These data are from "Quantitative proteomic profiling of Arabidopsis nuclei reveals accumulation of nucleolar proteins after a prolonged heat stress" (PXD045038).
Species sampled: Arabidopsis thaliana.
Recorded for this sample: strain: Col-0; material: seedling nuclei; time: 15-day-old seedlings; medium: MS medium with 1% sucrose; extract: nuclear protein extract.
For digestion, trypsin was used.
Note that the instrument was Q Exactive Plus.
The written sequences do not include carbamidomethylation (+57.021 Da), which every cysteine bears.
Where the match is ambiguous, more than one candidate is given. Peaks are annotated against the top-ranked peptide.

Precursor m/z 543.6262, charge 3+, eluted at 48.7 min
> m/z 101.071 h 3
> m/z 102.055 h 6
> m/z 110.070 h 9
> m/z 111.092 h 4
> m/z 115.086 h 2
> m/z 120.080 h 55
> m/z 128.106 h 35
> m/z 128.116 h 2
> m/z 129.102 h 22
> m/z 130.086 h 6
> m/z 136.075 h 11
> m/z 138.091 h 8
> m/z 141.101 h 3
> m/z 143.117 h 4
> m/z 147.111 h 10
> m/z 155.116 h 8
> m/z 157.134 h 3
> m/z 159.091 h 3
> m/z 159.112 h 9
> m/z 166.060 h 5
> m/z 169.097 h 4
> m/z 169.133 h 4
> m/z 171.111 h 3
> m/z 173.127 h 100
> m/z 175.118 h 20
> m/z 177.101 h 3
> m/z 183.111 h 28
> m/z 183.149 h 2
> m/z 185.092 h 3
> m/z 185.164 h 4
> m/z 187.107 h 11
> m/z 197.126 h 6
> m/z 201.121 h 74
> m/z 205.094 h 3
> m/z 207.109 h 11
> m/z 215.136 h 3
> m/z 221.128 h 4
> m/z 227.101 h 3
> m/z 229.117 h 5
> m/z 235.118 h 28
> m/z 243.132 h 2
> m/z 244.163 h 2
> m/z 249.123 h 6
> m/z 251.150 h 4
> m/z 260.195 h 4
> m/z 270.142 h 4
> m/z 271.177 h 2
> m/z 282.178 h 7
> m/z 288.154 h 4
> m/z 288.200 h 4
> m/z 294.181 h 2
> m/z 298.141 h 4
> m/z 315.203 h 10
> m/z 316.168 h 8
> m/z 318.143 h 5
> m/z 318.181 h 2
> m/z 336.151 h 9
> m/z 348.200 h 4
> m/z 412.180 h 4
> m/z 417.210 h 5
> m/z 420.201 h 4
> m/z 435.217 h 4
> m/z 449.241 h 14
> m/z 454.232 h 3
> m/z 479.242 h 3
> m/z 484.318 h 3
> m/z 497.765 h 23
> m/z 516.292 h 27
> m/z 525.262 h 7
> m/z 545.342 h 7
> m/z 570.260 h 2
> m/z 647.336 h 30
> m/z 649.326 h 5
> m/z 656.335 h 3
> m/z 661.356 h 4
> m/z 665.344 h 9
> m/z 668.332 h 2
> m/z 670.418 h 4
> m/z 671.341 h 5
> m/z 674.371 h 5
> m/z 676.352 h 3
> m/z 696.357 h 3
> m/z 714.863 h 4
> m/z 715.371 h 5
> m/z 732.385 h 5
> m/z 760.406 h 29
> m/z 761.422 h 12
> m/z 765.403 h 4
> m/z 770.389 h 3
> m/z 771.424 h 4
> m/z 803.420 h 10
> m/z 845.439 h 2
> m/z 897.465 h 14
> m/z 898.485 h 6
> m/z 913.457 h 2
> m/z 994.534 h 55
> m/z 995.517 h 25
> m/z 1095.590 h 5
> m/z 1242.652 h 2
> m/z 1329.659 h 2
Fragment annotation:
ion	m/z
y1	175.118
y2	288.200
y4	516.292
y5	647.336
y6	760.406
y7	897.465
y7 2+	449.241
y8	994.534
y8 2+	497.765
y9	1095.590
y10	1242.652
y11	1329.659
y11 2+	665.344
y12 2+	714.863
y13 2+	765.403
b2	201.121
b7	732.385
b12 2+	671.341
y2-NH3	271.177
y11-H2O 2+	656.335
b2-H2O	183.111
b3-H2O	282.178
a2	173.127
internal-VS-CO	159.112
internal-VS-H2O	169.097
internal-VS	187.107
internal-FT-CO	221.128
internal-PH	235.118
internal-FT	249.123
internal-HL	251.150
internal-TVS-H2O	270.142
internal-TVS	288.154
internal-SFT-H2O	318.143
internal-SFT	336.151
internal-PHL	348.200
internal-PHLM	479.242
H immonium	110.070
F immonium	120.080
y12 2+ isotope	715.371
Best hit: VTVSFTPHLMPMIR
Probability: 99%
Also possible: n/a
Mods: none | Chemical formula: C74H121N19O18S2 | Calculated mass: 1627.8578 Da | Backbone bonds with an ion: 12 of 13 | Observed mass: 1627.857 Da | Residues whose order the peaks leave open: P11-M12